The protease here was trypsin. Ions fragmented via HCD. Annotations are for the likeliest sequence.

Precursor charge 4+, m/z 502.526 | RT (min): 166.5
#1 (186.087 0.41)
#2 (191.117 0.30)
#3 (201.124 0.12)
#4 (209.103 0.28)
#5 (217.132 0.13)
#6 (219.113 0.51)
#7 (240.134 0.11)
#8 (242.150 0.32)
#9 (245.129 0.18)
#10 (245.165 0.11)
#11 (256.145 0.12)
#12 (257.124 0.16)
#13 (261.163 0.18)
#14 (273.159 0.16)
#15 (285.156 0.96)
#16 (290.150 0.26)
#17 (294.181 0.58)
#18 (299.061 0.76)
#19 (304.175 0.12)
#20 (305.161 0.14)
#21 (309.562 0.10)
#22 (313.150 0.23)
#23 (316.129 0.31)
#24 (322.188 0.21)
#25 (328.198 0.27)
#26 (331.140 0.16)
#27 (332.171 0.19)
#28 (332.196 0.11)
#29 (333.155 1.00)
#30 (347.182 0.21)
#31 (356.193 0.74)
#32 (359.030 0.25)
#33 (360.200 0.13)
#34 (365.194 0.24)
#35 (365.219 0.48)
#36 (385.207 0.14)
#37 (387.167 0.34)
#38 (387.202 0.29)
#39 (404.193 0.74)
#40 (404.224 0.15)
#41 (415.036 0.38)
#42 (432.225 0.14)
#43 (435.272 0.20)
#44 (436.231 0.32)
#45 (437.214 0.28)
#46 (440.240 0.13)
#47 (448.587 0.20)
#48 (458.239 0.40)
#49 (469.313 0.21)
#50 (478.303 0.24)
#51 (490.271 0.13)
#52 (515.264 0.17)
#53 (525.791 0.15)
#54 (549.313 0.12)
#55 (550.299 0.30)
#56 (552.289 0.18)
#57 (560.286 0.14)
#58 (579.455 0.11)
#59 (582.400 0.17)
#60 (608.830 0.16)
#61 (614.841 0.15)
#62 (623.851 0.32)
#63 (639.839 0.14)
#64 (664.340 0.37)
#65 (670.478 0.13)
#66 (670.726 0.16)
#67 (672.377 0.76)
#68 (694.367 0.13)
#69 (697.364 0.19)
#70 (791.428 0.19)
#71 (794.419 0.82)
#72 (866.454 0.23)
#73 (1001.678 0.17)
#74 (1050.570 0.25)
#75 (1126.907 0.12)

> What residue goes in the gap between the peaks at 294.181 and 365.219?
For a gap of 71.038, the match is alanine (A), with residue mass 71.037.

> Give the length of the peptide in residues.
It contains 17 residues.

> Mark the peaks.
294.181: y2 +FK
365.219: y3 +A
478.303: y4 +L
304.175: y5^2+ +E
791.428: y7 +PS
623.851: y10^2+ +WRI
672.377: y11^2+ +P
448.587: y11^3+
365.194: b3 +NIH
436.231: b4 +A
549.313: b5 +I
664.340: b6 +D
552.289: b9^2+ +PWR
608.830: b10^2+ +I
614.841: y10-H2O^2+
347.182: b3-H2O
322.188: int(IHA)
332.196: int(LAF)
435.272: int(IHAI)
437.214: int(HAID)
440.240: int(PWR)

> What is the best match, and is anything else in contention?
#1 NIHAIDPWRIPSELAFK (0.99)

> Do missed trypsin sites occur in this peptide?
1 left uncut: after R9.

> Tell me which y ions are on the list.
y2, y3, y4, y5, y7, y10 and y11.